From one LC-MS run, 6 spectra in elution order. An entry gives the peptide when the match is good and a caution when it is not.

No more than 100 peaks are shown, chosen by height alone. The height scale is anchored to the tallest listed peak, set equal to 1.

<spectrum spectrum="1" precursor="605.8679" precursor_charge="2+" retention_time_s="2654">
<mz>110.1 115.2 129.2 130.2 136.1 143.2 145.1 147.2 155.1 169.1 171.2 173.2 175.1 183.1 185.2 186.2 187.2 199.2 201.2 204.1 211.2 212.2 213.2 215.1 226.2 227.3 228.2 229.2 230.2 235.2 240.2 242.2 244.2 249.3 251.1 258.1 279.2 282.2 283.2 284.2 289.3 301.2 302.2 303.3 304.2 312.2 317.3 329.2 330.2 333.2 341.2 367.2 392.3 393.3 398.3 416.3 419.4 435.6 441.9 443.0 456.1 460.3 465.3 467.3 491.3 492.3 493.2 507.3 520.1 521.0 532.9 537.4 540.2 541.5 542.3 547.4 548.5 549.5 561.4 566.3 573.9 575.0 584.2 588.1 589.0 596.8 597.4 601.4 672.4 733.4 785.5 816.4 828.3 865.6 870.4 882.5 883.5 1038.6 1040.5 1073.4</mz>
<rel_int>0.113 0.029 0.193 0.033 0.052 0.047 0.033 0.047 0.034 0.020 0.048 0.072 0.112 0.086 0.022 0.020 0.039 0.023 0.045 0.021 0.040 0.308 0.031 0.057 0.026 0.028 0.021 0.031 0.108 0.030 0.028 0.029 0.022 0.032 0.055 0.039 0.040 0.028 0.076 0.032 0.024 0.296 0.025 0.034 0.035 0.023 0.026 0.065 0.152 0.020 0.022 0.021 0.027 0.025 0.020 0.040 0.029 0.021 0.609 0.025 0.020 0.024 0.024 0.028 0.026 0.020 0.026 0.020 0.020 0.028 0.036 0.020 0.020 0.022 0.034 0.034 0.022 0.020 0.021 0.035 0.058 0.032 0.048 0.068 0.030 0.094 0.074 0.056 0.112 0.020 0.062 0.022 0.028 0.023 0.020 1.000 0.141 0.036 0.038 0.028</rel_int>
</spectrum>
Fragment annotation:
175.1 y1
317.3 y3
416.3 y4
601.4 y5
672.4 y6
785.5 y7
882.5 y8
441.9 y8^2
173.2 b2
230.2 b3
329.2 b4
229.2 y2-NH3
865.6 y8-NH3
155.1 b2-H2O
212.2 b3-H2O
145.1 a2
301.2 a4
596.8 p-H2O^2
883.5 y8+i
Top hit: ATGVPLAK[Carbamidomethyl]VAAR (fairly high)

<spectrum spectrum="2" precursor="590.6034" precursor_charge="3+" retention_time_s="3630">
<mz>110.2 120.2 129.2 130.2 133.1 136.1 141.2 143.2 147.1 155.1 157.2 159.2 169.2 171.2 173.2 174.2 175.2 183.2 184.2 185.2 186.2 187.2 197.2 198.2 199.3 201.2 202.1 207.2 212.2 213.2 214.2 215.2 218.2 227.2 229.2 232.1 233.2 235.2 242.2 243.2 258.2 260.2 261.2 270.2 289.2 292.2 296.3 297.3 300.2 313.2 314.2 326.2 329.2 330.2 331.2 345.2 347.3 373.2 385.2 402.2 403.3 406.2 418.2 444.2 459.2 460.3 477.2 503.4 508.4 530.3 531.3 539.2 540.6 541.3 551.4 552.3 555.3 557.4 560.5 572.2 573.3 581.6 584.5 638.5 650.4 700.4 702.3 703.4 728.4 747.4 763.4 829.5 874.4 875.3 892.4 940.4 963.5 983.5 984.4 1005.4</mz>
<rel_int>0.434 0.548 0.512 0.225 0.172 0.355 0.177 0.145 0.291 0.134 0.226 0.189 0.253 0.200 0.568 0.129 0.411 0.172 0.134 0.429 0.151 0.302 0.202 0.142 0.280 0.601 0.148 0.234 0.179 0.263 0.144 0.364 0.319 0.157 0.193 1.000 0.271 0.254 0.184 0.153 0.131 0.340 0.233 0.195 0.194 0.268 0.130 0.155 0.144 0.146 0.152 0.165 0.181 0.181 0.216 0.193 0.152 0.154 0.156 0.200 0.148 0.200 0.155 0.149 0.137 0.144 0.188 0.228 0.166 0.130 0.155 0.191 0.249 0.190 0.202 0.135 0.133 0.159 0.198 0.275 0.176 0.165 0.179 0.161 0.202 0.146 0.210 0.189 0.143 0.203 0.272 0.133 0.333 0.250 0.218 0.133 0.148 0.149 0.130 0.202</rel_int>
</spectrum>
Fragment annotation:
175.2 y1
289.2 y2
402.2 y3
539.2 y4
702.3 y5
874.4 y7
1005.4 y8
503.4 y8^2
560.5 y9^2
638.5 y11^2
260.2 b2
347.3 b3
551.4 b5
650.4 b6
242.2 b2-H2O
133.1 a1
232.1 a2
584.5 p-H2O^3
110.2 imm. H
120.2 imm. F
136.1 imm. Y
Top hit: C[Carbamidomethyl]VSFGVNMGDYHLNR isolated at M+1 (high)

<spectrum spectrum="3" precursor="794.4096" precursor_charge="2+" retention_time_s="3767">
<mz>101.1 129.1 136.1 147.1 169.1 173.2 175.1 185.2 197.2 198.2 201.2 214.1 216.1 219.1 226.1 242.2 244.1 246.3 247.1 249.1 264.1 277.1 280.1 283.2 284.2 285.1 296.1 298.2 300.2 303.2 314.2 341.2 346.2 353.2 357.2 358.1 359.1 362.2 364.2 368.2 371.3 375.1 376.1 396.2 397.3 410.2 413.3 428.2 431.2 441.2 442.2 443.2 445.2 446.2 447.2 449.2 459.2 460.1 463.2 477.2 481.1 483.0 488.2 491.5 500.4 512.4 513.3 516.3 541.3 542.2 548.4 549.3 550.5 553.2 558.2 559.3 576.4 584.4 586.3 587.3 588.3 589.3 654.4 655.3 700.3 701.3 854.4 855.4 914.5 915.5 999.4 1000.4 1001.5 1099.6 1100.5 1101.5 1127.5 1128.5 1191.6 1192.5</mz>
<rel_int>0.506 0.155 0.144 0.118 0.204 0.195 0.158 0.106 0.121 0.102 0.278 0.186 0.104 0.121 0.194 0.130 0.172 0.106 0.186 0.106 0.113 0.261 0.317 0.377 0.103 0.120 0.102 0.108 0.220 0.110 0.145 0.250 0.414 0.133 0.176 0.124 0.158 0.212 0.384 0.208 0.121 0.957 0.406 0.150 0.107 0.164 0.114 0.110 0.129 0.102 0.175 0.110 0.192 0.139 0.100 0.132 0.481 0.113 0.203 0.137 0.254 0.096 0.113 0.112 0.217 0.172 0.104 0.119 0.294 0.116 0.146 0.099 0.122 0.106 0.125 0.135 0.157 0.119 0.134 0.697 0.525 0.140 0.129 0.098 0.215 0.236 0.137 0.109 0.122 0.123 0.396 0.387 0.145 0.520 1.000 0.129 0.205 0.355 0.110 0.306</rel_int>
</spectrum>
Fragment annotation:
147.1 y1
246.3 y2
559.3 y5
915.5 y8
1099.6 y10
247.1 b2
488.2 b4
129.1 y1-H2O
428.2 y4-H2O
654.4 b6-H2O
219.1 a2
357.2 b3-H2O or y3-H2O
375.1 y3 or b3
541.3 y5-H2O or y10-H2O^2
Top hit: MDQLPSEQVIAEVK isolated at M+1 (medium); else MDQ[Deamidated]LPSEQVIAEVK (very low)
The 1 Da shift has two readings: isotope or deamidation.

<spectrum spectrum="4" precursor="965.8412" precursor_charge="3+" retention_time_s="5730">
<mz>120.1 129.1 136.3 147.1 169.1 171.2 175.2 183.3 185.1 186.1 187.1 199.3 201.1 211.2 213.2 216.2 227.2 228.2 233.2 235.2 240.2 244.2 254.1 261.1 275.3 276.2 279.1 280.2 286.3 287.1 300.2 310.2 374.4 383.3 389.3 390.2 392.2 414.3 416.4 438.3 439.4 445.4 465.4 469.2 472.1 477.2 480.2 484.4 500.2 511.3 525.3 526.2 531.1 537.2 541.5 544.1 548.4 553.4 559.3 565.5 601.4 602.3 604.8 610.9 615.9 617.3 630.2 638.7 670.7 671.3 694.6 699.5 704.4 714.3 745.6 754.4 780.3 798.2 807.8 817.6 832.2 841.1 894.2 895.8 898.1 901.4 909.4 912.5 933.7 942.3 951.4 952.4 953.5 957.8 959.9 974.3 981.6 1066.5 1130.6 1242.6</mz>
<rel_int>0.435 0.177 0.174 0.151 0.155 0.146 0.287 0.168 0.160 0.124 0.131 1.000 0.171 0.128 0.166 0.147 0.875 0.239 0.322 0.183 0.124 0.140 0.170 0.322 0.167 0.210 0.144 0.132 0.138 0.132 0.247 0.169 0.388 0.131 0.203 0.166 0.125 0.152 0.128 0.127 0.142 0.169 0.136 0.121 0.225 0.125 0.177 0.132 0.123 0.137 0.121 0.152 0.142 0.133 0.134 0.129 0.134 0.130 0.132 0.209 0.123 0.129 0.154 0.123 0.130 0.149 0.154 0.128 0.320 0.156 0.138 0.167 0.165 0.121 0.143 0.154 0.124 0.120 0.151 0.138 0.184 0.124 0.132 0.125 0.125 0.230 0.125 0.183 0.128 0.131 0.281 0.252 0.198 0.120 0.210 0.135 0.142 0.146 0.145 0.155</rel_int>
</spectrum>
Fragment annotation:
147.1 y1
480.2 y4
617.3 y5
704.4 y6
832.2 y7
670.7 y12^2
714.3 y13^2
227.2 b2
374.4 b3
601.4 b5
129.1 y1-H2O
199.3 a2
1130.6 y10 or b21-H2O^2
120.1 imm. F
Top hit: ILFLNNAINHGIFSPLGIQQSHEM[Oxidation]GK isolated at M+1 (fairly high)

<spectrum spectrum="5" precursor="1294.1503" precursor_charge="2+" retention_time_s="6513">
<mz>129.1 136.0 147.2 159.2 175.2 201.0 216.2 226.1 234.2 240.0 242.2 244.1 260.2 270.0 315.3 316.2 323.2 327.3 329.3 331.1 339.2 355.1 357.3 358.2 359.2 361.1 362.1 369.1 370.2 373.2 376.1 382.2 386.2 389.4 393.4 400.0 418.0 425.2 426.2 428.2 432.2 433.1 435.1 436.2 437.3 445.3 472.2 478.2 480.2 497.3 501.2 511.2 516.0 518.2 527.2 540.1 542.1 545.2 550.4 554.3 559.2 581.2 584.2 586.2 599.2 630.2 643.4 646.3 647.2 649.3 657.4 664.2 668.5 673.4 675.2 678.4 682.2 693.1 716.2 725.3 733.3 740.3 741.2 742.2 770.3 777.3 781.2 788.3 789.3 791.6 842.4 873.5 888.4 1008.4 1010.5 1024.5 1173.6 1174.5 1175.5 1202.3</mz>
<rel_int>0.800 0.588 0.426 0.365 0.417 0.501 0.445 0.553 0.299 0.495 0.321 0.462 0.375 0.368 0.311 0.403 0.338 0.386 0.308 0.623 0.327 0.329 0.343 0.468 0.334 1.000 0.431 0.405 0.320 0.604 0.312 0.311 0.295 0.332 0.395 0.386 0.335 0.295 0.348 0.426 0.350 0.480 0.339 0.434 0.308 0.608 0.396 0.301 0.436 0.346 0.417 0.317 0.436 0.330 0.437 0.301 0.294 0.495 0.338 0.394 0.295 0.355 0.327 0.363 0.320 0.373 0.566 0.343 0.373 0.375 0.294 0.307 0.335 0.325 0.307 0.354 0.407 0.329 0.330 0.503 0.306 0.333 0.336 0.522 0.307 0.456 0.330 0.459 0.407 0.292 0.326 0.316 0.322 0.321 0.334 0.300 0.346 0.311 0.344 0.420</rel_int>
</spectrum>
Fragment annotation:
260.2 y2
361.1 y3
432.2 y4
545.2 y5
673.4 y6
788.3 y7
1173.6 y11
664.2 b5
240.0 b2-H2O
136.0 imm. Y
1174.5 y11+i
Top hit: EKDYQSC[Carbamidomethyl]LQFISQAVDQLATLK isolated at M+2 (medium); else EKDYQSC[Carbamidomethyl]LQ[Deamidated]FISQAVDQLATLK isolated at M+1 (very low); else EKDYQSC[Carbamidomethyl]LQFISQ[Deamidated]AVDQLATLK isolated at M+1 (very low); else EKDYQSC[Carbamidomethyl]LQFISQAVDQ[Deamidated]LATLK isolated at M+1 (very low)
The 1 Da shift has two readings: isotope or deamidation.

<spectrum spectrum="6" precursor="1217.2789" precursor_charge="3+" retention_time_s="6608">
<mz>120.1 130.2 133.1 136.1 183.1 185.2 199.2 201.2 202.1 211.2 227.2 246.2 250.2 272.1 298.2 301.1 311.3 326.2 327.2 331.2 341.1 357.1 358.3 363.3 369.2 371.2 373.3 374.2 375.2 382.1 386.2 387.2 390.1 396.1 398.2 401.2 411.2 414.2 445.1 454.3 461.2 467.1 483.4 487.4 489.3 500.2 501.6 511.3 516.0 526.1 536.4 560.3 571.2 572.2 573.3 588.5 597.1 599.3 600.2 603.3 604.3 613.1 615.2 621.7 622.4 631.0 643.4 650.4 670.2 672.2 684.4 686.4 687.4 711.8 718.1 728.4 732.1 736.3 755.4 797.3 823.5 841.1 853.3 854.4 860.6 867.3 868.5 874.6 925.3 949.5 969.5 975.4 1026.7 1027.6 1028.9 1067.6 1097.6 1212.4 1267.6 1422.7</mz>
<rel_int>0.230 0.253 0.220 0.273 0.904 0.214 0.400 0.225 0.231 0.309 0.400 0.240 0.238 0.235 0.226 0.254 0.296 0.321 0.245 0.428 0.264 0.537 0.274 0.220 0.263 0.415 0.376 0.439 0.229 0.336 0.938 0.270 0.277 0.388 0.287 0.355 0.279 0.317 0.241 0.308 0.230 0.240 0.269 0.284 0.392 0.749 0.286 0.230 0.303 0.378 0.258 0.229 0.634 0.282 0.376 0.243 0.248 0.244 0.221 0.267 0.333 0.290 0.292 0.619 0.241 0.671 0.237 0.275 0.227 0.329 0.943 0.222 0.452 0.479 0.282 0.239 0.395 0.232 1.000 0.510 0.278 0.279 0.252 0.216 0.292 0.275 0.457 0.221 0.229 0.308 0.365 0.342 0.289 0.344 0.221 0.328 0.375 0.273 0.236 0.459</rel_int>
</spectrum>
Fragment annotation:
386.2 y3
500.2 y4
684.4 y6
755.4 y7
868.5 y8
969.5 y9
1026.7 y10
1097.6 y11
1422.7 y14
331.2 b3
489.3 b5
272.1 y2-NH3
369.2 y3-NH3
390.1 a4
1267.6 b24-H2O^2 or b12-H2O
387.2 y3+i
Top hit: GLC[Carbamidomethyl]SAPLC[Carbamidomethyl]AEILAAQMSNEPIPLDAGTLAALNPNR isolated at M+1 (medium); else GLC[Carbamidomethyl]SAPLC[Carbamidomethyl]AEILAAQMSN[Deamidated]EPIPLDAGTLAALNPNR (very low)
The 1 Da shift has two readings: isotope or deamidation.

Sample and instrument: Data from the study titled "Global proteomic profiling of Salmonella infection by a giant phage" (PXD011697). The biological source of the sample is Salmonella phage SPN3US. The study asks whether mass spectrometry can characterise the proteome of the giant Salmonella phage SPN3US during liquid infection of Salmonella Typhimurium. Cultures were infected with phage or mock-infected with buffer and sampled at several time points after infection. Whole-cell proteins were separated by SDS-PAGE and each lane was cut into slices for LC-MS/MS. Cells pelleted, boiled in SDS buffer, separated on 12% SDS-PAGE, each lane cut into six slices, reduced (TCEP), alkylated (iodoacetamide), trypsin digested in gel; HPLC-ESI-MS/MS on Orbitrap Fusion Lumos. Conditions of this sample: material: cells; medium: M9CA medium with glucose. Digestion enzyme: trypsin. The spectra were recorded on Orbitrap Fusion Lumos. Fragment tolerance: 0.5 m/z.